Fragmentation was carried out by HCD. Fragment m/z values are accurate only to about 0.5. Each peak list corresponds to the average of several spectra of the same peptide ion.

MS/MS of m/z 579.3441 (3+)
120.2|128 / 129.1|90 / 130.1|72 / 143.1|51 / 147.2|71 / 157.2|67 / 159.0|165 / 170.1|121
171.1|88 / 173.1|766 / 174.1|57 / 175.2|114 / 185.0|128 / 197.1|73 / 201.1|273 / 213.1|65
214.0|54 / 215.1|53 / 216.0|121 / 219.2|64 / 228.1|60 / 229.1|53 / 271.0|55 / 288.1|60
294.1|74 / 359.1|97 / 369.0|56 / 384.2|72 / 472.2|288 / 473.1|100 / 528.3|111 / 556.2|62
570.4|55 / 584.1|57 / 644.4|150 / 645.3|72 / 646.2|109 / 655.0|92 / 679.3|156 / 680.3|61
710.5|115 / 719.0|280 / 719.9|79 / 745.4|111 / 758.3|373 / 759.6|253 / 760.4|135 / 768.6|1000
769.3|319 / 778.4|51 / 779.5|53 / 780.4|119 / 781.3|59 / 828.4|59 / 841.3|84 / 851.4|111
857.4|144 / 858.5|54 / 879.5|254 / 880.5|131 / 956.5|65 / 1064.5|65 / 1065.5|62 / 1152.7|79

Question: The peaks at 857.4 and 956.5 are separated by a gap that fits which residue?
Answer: Gap 99.1: valine (V), residue mass 99.1.

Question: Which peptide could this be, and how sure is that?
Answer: SIVQRPVVVNGDILAR
Probability: 0.99
Alternatives: none in contention

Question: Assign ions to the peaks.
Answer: 173.1: a2, 175.2: y1, 201.1: b2, 228.1: y2-H2O, 294.1: y5²⁺, 359.1: y3, 472.2: y4, 473.1: y4 M+1, 528.3: y10²⁺, 570.4: y5-NH3, 584.1: b5, 644.4: y6, 645.3: y6 M+1, 655.0: y12²⁺, 719.0: y13²⁺, 758.3: y7, 759.6: y14-H2O²⁺, 768.6: y14²⁺, 780.4: b7, 857.4: y8, 858.5: y8 M+1, 879.5: b8, 880.5: b8 M+1, 956.5: y9, 1152.7: y11

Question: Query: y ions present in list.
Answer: y1, y3, y4, y5, y6, y7, y8, y9, y10, y11, y12, y13 and y14.

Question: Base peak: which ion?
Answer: The ion y14²⁺ accounts for m/z 768.6: the last 14 residues (VQRPVVVNGDILAR), charge 2+.

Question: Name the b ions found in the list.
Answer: b2, b5, b7 and b8.

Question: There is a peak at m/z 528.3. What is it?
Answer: The peak at m/z 528.3 comes from y10²⁺, that is, the last 10 residues (VVVNGDILAR), charge 2+.